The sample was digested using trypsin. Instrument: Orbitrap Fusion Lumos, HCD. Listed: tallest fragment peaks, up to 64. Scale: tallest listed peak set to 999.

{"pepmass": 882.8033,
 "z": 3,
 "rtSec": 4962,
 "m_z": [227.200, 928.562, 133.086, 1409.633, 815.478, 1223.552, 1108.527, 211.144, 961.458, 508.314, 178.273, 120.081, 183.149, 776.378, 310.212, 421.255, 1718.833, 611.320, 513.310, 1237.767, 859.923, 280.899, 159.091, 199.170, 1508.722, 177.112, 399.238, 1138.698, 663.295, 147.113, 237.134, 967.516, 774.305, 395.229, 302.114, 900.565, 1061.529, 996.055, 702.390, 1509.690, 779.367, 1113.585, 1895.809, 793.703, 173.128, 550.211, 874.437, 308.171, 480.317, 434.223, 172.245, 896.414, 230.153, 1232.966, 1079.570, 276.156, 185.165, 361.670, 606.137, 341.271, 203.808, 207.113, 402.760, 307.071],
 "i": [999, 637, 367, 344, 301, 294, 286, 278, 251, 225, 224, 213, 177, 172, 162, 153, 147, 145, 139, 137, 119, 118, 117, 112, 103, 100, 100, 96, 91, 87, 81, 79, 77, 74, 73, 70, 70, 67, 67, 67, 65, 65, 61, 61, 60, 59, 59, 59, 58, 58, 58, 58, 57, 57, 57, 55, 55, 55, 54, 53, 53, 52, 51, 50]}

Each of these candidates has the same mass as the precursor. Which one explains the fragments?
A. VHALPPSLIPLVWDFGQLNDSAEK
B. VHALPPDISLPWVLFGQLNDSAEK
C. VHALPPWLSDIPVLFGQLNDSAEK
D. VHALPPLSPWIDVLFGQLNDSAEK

The peptide is VHALPPSLIPLVWDFGQLNDSAEK (A).

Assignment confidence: confident
Ions assigned: [(120.081, "immonium F"), (147.113, "y1"), (159.091, "immonium W"), (183.149, "int. LP-CO"), (211.144, "int. LP"), (237.134, "b2"), (276.156, "y2"), (302.114, "int. WD"), (308.171, "b3"), (310.212, "int. PLV"), (395.229, "int. LPPS"), (399.238, "b8-H2O++"), (421.255, "b4"), (434.223, "y4"), (508.314, "int. PPSLI"), (513.310, "b10++"), (611.320, "int. PLVWD"), (663.295, "y6"), (702.390, "b7"), (776.378, "y7"), (815.478, "b8"), (859.923, "y15++"), (900.565, "a9"), (928.562, "b9"), (961.458, "y9"), (1108.527, "y10"), (1113.585, "y20++"), (1138.698, "b11"), (1223.552, "y11"), (1237.767, "b12"), (1409.633, "y12"), (1718.833, "y15")]